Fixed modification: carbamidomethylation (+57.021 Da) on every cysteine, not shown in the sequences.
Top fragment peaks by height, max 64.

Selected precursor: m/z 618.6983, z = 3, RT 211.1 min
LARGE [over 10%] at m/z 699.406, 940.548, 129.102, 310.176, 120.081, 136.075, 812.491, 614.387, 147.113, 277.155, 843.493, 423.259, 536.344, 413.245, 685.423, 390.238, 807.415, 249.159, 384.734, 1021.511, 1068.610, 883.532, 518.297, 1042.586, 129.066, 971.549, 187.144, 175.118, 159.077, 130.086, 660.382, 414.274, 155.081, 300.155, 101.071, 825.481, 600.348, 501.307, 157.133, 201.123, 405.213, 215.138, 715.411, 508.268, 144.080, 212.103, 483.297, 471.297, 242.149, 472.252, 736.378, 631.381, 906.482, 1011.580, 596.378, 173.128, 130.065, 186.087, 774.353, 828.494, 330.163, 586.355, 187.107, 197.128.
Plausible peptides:
1) KSVVSLATGAGAIYLLYK - 0.99
Monoisotopic mass: 1853.0662 Da
From protein: Armadillo repeat-containing protein 12 (ARMC12, Q5T9G4)
Protein positions: 16-33
Order not shown by the fragments: K1-V4
Peak labels:
101.071,int. GA-CO
129.066,int. GA
129.102,y1-H2O+
130.086,y1-NH3+
136.075,immonium Y
147.113,y1+
159.077,int. TG
173.128,int. SL-CO
186.087,int. GAG
187.107,int. SV
201.123,int. SL
242.149,b5-H2O++
249.159,int. IY-CO
277.155,int. IY
310.176,y2+
384.734,b8-H2O++
390.238,int. IYL
405.213,int. GAIY
413.245,b9-H2O++
414.274,b4+
423.259,y3+
483.297,b5-H2O+
501.307,b5+
536.344,y4+
596.378,b6-H2O+
614.387,b6+
685.423,b7+
699.406,y5+
812.491,y6+
825.481,b9-H2O+
843.493,b9+
883.532,y7+
940.548,y8+
971.549,b11+
1011.580,y9+
1042.586,b12+
1068.610,y10+

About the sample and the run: Species sampled: Homo sapiens. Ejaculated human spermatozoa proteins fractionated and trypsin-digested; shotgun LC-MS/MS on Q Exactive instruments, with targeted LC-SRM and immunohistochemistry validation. Conditions of this sample: material: ejaculated spermatozoa. The proteins underwent trypsin digestion. Ions fragmented via HCD.